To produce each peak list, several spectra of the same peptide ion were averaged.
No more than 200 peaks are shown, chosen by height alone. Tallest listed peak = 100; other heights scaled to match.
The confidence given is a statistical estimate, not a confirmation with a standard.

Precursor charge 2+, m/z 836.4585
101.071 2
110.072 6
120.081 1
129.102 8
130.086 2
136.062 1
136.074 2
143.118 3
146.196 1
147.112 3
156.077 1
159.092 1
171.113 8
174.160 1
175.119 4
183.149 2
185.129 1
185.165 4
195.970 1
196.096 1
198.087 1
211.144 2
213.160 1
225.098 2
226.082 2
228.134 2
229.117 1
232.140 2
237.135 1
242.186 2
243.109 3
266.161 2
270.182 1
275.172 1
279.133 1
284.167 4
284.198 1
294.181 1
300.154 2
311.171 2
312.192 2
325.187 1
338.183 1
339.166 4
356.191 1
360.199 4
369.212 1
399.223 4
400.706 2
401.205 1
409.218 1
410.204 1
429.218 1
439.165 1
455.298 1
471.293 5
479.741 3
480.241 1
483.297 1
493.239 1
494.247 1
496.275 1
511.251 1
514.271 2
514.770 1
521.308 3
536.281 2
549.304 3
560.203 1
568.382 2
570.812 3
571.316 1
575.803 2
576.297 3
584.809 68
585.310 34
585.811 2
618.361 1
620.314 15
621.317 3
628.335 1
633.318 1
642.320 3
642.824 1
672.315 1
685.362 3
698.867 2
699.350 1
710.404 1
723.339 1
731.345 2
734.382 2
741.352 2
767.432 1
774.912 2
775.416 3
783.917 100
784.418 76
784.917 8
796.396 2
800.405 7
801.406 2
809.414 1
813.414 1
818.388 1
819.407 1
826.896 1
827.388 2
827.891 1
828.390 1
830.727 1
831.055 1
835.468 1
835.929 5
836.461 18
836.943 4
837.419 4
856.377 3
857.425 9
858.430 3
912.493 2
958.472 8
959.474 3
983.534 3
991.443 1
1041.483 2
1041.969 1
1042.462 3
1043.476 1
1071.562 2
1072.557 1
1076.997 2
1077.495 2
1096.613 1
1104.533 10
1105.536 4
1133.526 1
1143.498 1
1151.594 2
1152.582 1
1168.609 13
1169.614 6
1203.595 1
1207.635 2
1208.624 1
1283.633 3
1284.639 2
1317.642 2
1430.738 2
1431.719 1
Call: LKLNVPANVSTEQMK
Est. probability: 0.90
PTMs: none
Elemental formula: C72H126N20O23S
Calculated monoisotopic mass: 1670.9025 Da
Matched intensity: 9%
Species: Escherichia coli
Residues whose order the peaks leave open: L1-K2, P6-V9, S10-M14
Marked peaks: 147.112: y1 | 723.339: y6 | 1104.533: y10 | 1203.595: y11 | 1317.642: y12 | 1430.738: y13 | 242.186: b2 | 568.382: b5 | 129.102: y1-H2O | 130.086: y1-NH3 | 836.461: prec^2 | 101.071: Q immonium | 1105.536: y10 isotope | 1431.719: y13 isotope

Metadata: The material is from Escherichia coli. MS2 fragmentation method: HCD.